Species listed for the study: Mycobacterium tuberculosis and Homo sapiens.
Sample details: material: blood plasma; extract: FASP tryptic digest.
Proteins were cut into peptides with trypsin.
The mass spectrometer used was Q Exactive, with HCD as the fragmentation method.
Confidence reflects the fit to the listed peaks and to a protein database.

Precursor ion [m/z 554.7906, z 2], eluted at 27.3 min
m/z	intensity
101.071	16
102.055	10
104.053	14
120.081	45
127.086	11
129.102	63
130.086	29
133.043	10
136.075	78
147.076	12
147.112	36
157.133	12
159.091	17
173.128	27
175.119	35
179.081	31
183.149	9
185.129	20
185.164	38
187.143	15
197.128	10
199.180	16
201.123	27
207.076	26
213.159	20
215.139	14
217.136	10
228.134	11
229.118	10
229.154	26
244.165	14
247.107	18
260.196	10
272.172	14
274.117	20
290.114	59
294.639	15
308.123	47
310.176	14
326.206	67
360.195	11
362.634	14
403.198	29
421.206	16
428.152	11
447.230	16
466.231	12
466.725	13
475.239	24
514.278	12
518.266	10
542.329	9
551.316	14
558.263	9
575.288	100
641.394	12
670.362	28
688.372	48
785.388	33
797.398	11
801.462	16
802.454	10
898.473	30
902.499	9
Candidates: unidentified
Precursor neutral mass: 1107.567 Da